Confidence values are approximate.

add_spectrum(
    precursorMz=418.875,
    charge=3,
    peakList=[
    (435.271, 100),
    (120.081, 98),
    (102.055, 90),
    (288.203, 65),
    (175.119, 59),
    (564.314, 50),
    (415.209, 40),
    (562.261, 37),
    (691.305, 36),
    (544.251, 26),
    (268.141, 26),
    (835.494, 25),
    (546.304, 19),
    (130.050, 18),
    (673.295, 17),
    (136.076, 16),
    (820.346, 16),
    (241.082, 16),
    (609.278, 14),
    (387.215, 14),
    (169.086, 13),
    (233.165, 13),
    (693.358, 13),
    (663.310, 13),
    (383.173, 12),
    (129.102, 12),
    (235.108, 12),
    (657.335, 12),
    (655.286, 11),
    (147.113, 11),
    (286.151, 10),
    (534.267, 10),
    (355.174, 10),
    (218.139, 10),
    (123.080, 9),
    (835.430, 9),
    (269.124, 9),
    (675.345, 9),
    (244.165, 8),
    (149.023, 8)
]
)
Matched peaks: 175.12 (y1+ +R), 288.20 (y2+ +L), 435.27 (y3+ +F), 218.14 (y3++), 564.31 (y4+ +E), 693.36 (y5+ +E), 286.15 (b2+ +ER), 562.26 (b4+ +FE), 691.31 (b5+ +E), 820.35 (b6+ +E), 546.30 (y4-H2O+), 675.35 (y5-H2O+), 268.14 (b2-H2O+), 269.12 (b2-NH3+), 415.21 (b3-H2O+), 544.25 (b4-H2O+), 673.30 (b5-H2O+), 102.06 (a1+), 534.27 (a4+), 663.31 (a5+), 120.08 (immonium F)
Putative peptide: ERFEEEFLR, probability 99%
Modified residues: none
Elemental formula: C56H83N15O18
Theoretical neutral mass: 1253.6041 Da
Intensity explained: 75%
Bond coverage: 6 of 8

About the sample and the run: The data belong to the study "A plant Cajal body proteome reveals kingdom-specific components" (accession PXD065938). Sample from Nicotiana benthamiana. Sample details: material: leaf nuclear fractions and isolated Cajal bodies; extract: fluorescence-activated sorted nuclei and particles, crosslink reversed; method: label-free, Orbitrap Exploris 480, top20 HCD; pooled peak list. The proteins had been digested by trypsin. Where isotope peaks gave a fragment's charge, it was converted to its singly charged m/z.